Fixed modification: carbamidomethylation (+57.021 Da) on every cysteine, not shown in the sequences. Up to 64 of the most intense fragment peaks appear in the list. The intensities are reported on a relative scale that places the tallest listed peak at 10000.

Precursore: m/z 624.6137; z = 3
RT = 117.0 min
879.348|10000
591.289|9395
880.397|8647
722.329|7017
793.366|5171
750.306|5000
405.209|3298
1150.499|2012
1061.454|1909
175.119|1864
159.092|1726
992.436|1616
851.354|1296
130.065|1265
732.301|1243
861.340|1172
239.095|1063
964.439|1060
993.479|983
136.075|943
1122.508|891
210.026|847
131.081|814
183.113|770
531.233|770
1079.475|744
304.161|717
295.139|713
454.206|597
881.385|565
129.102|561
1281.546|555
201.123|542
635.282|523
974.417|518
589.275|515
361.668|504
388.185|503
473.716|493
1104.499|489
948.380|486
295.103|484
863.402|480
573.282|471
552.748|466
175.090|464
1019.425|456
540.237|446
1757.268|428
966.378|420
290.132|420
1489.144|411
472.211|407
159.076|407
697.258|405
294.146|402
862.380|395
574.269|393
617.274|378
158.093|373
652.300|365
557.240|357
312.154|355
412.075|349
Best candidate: EARDYDELSAMWTER [secure, 99%]
Calculated monoisotopic mass: 1870.8156 Da
Mass error: +2.0 ppm
Bond coverage: 11 of 14
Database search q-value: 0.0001
Observed mass: 1870.819 Da
Stretches of unproven order: E1-D4
Marked peaks: 175.119: y1 | 304.161: y2 | 405.209: y3 | 591.289: y4 | 722.329: y5 | 361.668: y5++ | 793.366: y6 | 880.397: y7 | 993.479: y8 | 472.211: b4 | 635.282: b5 | 750.306: b6 | 879.348: b7 | 992.436: b8 | 1079.475: b9 | 540.237: b9++ | 1150.499: b10 | 1281.546: b11 | 158.093: y1-NH3 | 388.185: y3-NH3 | 573.282: y4-H2O | 574.269: y4-NH3 | 862.380: y7-H2O | 454.206: b4-H2O | 617.274: b5-H2O | 732.301: b6-H2O | 861.340: b7-H2O | 974.417: b8-H2O | 1061.454: b9-H2O | 531.233: b9-H2O++ | 851.354: a7 | 964.439: a8 | 1122.508: a10 | 131.081: int(SA-CO) | 159.076: int(SA) | 183.113: int(LS-H2O) | 201.123: int(LS) | 136.075: Imm-Y | 159.092: Imm-W

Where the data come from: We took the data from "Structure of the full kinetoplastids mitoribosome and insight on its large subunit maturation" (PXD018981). Organisms in this study: Leishmania tarentolae and Trypanosoma cruzi cruzi. The protein sample was treated with trypsin for digestion. The instrument used was Q Exactive.